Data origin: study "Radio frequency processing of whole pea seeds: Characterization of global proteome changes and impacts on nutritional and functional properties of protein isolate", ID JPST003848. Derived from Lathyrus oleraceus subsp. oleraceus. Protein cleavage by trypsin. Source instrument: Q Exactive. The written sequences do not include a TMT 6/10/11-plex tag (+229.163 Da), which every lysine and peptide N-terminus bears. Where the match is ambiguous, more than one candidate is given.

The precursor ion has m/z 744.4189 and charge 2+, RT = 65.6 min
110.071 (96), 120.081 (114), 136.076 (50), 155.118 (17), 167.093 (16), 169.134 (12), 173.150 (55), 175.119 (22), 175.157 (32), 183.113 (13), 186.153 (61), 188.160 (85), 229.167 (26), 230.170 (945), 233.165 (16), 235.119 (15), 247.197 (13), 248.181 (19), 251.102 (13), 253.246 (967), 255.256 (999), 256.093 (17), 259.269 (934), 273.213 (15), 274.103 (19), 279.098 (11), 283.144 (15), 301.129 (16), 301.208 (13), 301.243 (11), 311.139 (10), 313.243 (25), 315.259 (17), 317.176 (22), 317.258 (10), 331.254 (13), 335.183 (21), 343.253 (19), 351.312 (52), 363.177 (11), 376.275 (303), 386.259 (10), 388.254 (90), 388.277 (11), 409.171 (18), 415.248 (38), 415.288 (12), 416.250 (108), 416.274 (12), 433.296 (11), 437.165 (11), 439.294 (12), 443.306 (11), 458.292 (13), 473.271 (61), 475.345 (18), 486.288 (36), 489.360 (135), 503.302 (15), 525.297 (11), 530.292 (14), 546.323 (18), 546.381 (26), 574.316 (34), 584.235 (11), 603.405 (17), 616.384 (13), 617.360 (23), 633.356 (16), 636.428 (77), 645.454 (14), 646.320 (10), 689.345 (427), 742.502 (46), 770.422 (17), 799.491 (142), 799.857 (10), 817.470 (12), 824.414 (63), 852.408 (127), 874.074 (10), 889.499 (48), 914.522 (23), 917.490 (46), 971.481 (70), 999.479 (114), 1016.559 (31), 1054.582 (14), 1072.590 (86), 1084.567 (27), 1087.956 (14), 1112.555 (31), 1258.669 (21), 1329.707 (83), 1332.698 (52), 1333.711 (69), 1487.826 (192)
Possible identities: {"WGTDYFLK": "98%"}
Chemical formula: C67[13C]8H108N12[15N]2O17
Calculated mass: 1486.8226 Da
Precursor error: +0.4 ppm
Matched intensity: 42%
Backbone bonds with an ion: 7 of 7
Labelled peaks: 376.275 -> y1; 489.360 -> y2; 636.428 -> y3; 799.491 -> y4; 914.522 -> y5; 1072.590 -> y7; 416.250 -> b1; 473.271 -> b2; 574.316 -> b3; 689.345 -> b4; 852.408 -> b5; 999.479 -> b6; 1112.555 -> b7; 1054.582 -> y7-H2O; 388.254 -> a1; 546.323 -> a3; 824.414 -> a5; 971.481 -> a6; 1084.567 -> a7; 1487.826 -> precursor; 256.093 -> internal GTD-H2O; 274.103 -> internal GTD; 437.165 -> internal GTDY; 120.081 -> imm F; 136.076 -> imm Y; 230.170 -> whole tag